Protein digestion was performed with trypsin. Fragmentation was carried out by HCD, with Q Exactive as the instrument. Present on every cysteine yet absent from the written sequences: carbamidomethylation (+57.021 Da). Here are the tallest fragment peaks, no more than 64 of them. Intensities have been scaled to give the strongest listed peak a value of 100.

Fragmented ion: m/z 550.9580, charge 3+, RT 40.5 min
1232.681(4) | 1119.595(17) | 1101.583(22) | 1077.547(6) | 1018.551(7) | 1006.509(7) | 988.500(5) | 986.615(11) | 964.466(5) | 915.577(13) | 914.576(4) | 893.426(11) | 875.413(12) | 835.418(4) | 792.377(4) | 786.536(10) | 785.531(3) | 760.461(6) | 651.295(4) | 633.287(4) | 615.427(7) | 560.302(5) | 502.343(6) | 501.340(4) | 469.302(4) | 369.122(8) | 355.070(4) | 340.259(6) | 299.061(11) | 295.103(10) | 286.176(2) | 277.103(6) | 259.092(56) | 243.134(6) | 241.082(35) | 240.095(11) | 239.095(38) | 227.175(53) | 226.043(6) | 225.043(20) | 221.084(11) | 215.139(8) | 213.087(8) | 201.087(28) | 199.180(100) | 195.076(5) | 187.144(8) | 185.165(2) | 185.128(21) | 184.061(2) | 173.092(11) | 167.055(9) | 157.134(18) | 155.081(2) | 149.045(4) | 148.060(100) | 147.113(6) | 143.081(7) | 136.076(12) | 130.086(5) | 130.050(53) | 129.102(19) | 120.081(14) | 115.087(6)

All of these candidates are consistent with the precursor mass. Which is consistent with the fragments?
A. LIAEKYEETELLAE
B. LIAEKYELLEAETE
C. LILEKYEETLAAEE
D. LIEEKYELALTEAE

Chosen: C (LILEKYEETLAAEE). Match counts for b and y ions: 3 for A, 2 for B, 10 for C and 3 for D.

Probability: 99%
Peak assignments: AA-CO internal at 115.087 | y1-H2O+ at 130.050 | Imm-Y at 136.076 | AA internal at 143.081 | y1+ at 148.060 | LA-CO internal at 157.134 | AE-CO internal at 173.092 | LA internal at 185.128 | TL-CO internal at 187.144 | a2+ at 199.180 | AE internal at 201.087 | TL internal at 215.139 | b2+ at 227.175 | LE internal at 243.134 | y2-H2O+ at 259.092 | y2+ at 277.103 | TLA internal at 286.176 | b3+ at 340.259 | b4+ at 469.302 | b9++ at 560.302 | b6+ at 760.461 | b8+ at 1018.551 | b9-H2O+ at 1101.583 | b9+ at 1119.595 | b10+ at 1232.681